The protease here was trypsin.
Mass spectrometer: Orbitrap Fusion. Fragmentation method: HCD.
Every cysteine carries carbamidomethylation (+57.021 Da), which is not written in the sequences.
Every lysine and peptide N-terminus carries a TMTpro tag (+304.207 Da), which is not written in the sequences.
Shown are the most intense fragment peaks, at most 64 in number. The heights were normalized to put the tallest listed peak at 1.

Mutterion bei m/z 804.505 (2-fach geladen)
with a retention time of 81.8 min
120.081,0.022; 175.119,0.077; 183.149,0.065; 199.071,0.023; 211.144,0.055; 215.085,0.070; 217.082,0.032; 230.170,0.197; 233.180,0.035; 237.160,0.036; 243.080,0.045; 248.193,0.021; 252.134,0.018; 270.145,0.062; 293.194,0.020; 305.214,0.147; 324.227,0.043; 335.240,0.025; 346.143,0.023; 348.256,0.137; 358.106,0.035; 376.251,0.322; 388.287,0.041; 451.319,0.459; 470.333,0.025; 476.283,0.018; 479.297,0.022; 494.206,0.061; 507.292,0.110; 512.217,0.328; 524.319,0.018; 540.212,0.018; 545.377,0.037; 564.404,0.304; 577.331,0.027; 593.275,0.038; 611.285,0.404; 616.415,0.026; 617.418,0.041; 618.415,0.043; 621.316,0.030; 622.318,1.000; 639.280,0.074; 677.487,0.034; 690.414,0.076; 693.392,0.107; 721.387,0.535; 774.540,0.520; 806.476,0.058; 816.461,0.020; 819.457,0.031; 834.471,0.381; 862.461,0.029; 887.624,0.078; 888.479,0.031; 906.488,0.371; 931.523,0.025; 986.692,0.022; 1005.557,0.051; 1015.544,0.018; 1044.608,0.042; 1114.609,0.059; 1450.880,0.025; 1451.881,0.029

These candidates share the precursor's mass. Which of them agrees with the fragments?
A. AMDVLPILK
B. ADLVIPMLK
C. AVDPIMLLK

Choice A (AMDVLPILK). Matched ions (b and y): 13 for A, 4 for B and 6 for C.

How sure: 99%
Peak annotations: 183.149 -> internal LP-28, 211.144 -> internal LP, 305.214 -> cleaved tag, 324.227 -> internal LPI, 346.143 -> internal MDV, 348.256 -> a1, 376.251 -> b1, 451.319 -> y1, 479.297 -> a2, 507.292 -> b2, 564.404 -> y2, 622.318 -> b3, 677.487 -> y3, 693.392 -> a4, 721.387 -> b4, 774.540 -> y4, 806.476 -> a5, 816.461 -> b5-18, 834.471 -> b5, 887.624 -> y5, 931.523 -> b6, 986.692 -> y6, 1044.608 -> b7